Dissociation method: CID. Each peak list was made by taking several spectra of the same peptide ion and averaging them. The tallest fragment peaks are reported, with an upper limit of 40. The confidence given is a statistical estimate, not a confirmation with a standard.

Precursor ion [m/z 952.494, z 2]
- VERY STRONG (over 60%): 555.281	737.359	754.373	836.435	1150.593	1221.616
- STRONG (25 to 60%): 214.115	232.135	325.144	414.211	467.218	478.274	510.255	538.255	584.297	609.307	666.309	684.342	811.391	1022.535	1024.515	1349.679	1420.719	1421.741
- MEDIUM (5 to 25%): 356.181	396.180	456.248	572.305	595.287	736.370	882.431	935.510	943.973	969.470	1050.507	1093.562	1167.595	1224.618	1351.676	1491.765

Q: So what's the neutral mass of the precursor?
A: The value is 1902.973 Da, the product of (m/z − 1.00728) and 2.

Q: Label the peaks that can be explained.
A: 232.135 -> y2 +GR | 478.274 -> y4 +FV | 609.307 -> y5 +M | 737.359 -> y6 +Q | 836.435 -> y7 +V | 935.510 -> y8 +V | 1022.535 -> y9 +S | 1093.562 -> y10 +A | 1150.593 -> y11 +G | 1221.616 -> y12 +A | 1349.679 -> y13 +Q | 1420.719 -> y14 +A | 1491.765 -> y15 +A | 555.281 -> b7 | 754.373 -> b9 +QA | 811.391 -> b10 +G | 882.431 -> b11 +A | 969.470 -> b12 +S | 1167.595 -> b14 +VV | 325.144 -> b4-NH3 | 396.180 -> b5-NH3 | 467.218 -> b6-NH3 | 538.255 -> b7-NH3 | 666.309 -> b8-NH3 | 736.370 -> b9-H2O | 1050.507 -> b13-H2O | 943.973 -> prec-NH3(2+) | 214.115 -> int. AAA | 1421.741 -> y14 M+1

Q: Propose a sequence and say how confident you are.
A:
  AQAAAAAQAGASVVQMFVGR - good

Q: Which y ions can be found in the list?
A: y2, y4, y5, y6, y7, y8, y9, y10, y11, y12, y13, y14 and y15.

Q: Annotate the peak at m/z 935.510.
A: m/z 935.510, ion y8, the last 8 residues (VVQMFVGR), charge 1+.